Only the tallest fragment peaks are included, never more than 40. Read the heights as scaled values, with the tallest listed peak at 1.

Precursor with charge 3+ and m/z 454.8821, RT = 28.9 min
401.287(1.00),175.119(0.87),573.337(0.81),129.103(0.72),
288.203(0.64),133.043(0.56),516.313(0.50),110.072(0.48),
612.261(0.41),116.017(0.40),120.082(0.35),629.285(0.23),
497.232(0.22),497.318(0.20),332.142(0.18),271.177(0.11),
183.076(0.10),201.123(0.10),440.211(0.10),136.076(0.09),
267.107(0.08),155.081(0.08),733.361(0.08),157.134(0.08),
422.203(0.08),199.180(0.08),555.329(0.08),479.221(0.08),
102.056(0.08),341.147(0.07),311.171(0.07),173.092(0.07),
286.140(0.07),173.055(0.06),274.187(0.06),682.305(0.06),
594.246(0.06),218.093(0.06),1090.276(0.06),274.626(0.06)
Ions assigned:
175.119,y1 +R
288.203,y2 +L
401.287,y3 +I
516.313,y4 +D
573.337,y5 +G
733.361,y6 +C(+57.02)
271.177,y2-17
555.329,y5-18
183.076,b2-18
311.171,b3-18
440.211,b4-18
497.232,b5-18
612.261,b6-18
102.056,a1
173.092,a2
173.055,int. GD
286.140,int. GDI
133.043,imm C(cam)
Best match: EAKEGDC(+57.02)GDILR - high, 99%
Modified residues: carbamidomethylation on C7
Chemical formula: C54H91N17O22S
Calculated monoisotopic mass: 1361.6245 Da
Error: -0.0 ppm
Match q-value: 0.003
Observed mass: 1361.624 Da

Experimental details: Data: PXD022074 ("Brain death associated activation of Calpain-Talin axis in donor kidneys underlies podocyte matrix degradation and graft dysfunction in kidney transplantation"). Biological source: Homo sapiens. Sample details: run type: fraction series; material: kidney cortex biopsy, pooled; fraction: gel slice 22. Enzymatic digestion was performed using trypsin. Recorded on Q Exactive HF.